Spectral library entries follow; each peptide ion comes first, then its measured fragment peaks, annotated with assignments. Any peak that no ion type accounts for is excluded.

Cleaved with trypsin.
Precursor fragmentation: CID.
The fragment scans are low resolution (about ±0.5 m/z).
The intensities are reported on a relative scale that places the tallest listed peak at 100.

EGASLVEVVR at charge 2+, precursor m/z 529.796
175.06 21 y1
187.00 23 b2
274.06 33 y2
373.09 27 y3
439.99 42 b5-18
458.02 13 b5
502.13 80 y4
503.15 34 y4 13C
520.40 44 prec-18^2
539.10 38 b6-18
601.16 100 y5
602.17 34 y5 13C
668.16 13 b7-18
686.11 67 b7
714.17 24 y6
767.13 26 b8-18
801.21 16 y7
Reliability: 99%

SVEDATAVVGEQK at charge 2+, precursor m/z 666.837
386.05 20 y3-18
404.15 23 y3
461.02 100 y4
461.97 25 y4 13C
560.16 58 y5
561.07 20 y5 13C
573.78 46 y11^2
603.05 37 b6
657.37 95 prec-18^2
659.16 40 y6
730.11 35 y7
755.15 25 b8-18
773.04 29 b8
831.15 24 y8
854.21 21 b9-18
872.22 32 b9
929.14 30 b10
Reliability: 99%